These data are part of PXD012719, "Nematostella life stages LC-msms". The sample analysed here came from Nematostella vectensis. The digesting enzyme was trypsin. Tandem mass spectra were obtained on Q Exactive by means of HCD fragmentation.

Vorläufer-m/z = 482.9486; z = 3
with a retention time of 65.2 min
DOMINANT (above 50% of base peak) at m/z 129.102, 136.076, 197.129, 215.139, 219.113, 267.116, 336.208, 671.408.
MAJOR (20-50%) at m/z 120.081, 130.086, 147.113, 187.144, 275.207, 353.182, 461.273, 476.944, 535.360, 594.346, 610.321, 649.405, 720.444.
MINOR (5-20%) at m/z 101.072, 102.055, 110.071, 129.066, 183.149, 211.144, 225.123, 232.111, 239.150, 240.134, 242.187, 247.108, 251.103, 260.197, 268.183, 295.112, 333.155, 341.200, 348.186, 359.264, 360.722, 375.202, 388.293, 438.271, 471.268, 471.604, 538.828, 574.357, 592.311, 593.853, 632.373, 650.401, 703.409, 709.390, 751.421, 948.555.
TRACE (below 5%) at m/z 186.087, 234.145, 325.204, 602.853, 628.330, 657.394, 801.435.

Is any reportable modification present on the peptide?
No, none to report.

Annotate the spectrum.
129.102 y1-18, 215.139 a2, 610.321 b5-18, 476.944 precursor-18(3+), 147.113 y1, 120.081 imm F, 649.405 y5, 594.346 y10-17(2+), 720.444 y6, 275.207 y2, 353.182 b3-18, 130.086 y1-17, 535.360 y4, 538.828 y9(2+), 709.390 b6-18, 593.853 y10-18(2+), 388.293 y3, 101.072 imm Q, 102.055 a1, 225.123 b2-18, 650.401 y11-18(2+), 703.409 y6-17, 333.155 ANF internal, 632.373 y5-17, 268.183 y4(2+), 360.722 y6(2+), 375.202 NFL internal, 948.555 y8, 325.204 y5(2+), 628.330 b5, 602.853 y10(2+)

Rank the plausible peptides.
EIQKEVANFLKK (prob. 0.99)

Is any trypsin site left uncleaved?
Yes: after K4 and K11 (2 in all).

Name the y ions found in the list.
y1, y2, y3, y4, y5, y6, y8, y9 and y10.

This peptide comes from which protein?
Elongation factor 1-alpha (NEMVEDRAFT_v1g247215, A7SSW8), residues 169 to 180 (shared; other genes: 1).

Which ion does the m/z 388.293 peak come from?
m/z 388.293, ion y3, the last 3 residues (LKK), charge 1+.